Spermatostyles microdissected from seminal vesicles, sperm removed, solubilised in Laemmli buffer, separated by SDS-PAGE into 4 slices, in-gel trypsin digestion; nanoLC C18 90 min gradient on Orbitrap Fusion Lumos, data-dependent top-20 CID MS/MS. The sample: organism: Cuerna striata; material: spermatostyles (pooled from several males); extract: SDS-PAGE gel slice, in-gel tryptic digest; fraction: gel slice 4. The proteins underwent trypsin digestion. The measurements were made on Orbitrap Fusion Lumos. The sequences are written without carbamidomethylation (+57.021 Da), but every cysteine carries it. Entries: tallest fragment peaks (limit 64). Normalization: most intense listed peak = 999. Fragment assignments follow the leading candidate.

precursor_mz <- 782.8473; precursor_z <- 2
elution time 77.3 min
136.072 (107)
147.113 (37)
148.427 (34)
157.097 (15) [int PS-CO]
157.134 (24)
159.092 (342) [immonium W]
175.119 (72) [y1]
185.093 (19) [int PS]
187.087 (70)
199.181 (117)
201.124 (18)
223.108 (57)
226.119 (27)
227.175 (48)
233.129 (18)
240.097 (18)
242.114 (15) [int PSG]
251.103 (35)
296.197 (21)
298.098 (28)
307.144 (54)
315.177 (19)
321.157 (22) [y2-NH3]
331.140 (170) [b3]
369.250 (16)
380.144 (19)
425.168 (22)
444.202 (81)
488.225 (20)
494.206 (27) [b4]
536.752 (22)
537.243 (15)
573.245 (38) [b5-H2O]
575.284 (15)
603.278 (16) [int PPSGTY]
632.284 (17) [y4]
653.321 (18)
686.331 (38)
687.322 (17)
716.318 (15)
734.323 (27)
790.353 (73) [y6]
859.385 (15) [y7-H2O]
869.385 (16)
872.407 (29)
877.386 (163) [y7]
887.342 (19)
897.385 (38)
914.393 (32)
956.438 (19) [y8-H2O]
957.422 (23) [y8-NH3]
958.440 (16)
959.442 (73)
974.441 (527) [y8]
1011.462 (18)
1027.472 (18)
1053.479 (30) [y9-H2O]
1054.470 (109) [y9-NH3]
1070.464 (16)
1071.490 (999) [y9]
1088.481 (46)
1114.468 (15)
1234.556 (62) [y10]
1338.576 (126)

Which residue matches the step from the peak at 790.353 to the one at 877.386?
Measured gap 87.033 versus residue mass 87.032: a match to serine (S).

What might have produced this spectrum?
1. SGWYPPSGTYMYR: almost certain
Probable second peptide in the scan: LISYESWLEHCK (2+, m/z 782.88): y1 147.11, b2 227.18, y2 307.14, y3 444.20, y5 686.33, y6 872.41, y7 959.44, y8 1088.48, y10 1338.58